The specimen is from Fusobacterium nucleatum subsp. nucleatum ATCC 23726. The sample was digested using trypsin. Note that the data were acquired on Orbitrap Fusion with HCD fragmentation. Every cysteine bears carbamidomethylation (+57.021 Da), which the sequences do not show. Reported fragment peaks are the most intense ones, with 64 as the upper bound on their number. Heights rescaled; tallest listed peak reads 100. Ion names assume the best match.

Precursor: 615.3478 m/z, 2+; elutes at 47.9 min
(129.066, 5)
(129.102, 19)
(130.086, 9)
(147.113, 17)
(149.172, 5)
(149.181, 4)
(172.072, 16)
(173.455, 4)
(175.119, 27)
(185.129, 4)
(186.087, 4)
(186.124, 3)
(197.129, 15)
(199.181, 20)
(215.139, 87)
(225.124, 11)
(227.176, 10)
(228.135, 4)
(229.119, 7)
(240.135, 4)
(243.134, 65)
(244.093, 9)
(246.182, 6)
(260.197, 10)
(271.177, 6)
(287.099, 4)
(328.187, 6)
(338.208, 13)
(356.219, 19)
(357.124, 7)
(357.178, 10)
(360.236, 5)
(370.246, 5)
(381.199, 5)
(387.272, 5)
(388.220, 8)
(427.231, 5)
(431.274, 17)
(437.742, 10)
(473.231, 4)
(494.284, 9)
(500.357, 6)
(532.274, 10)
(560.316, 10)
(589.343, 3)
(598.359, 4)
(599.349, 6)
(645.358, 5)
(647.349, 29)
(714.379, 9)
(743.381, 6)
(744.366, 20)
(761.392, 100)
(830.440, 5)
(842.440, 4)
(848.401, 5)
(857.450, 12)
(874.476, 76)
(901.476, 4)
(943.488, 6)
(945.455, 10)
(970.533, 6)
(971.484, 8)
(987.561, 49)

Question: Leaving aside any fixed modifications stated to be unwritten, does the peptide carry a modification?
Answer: Modifications to report: none.

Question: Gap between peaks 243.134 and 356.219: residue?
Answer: It works out to 113.085, which fits leucine or isoleucine (L/I) (residue mass 113.084).

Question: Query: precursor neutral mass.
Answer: 1228.681 Da, i.e. (m/z − 1.00728) × 2.

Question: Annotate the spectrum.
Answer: 175.119 y1+, 360.236 y3+, 431.274 y4+, 560.316 y5+, 647.349 y6+, 761.392 y7+, 381.199 y7++, 874.476 y8+, 437.742 y8++, 987.561 y9+, 494.284 y9++, 243.134 b2+, 356.219 b3+, 743.381 y7-H2O+, 744.366 y7-NH3+, 857.450 y8-NH3+, 970.533 y9-NH3+, 225.124 b2-H2O+, 338.208 b3-H2O+, 215.139 a2+, 129.066 internal AG, 186.124 internal GK, 199.181 internal IL-CO, 227.176 internal IL, 228.135 internal LN

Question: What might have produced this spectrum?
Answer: EILLNSEAGKR 0.99

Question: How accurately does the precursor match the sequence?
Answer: The theoretical m/z is 615.3461, which gives an error of +2.8 ppm.

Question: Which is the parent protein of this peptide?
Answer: Uncharacterized protein (HMPREF0397_0705, D5RBX0), residues 213 to 223.

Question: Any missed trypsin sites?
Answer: missed=1; after K10.